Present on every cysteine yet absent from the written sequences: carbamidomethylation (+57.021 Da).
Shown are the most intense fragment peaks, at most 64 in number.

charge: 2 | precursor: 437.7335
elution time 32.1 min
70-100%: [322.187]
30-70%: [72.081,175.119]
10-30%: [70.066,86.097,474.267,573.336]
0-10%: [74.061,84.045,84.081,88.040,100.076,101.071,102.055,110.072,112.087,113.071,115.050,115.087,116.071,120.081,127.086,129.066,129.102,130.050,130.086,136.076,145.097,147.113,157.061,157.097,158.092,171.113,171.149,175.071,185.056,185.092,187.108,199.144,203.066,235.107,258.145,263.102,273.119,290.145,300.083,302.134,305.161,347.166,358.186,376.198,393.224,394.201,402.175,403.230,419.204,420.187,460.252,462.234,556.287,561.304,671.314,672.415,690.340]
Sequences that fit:
  SDVVAIDR (firm, 99%)
PTMs: none | Molecular formula: C36H63N11O14 | Precursor error: -3.6 ppm | Order not fixed by the main ion series: S1-D2
Ion assignments: 72.08 is imm. V | 86.10 is imm. L/I | 88.04 is imm. D | 112.09 is imm. R-NH3 | 158.09 is y1-NH3 | 171.11 is int VA | 171.15 is int VV-CO | 175.07 is a2 | 175.12 is y1 | 185.06 is b2-H2O | 199.14 is int VV | 203.07 is b2 | 273.12 is y2-NH3 | 290.15 is y2 | 302.13 is b3 | 403.23 is y3 | 474.27 is y4 | 573.34 is y5

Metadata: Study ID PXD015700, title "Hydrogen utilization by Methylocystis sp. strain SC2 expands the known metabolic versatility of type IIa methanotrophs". Material from Methylocystis hydrogenophila was analysed. The proteins underwent trypsin digestion. Data acquired on Q Exactive.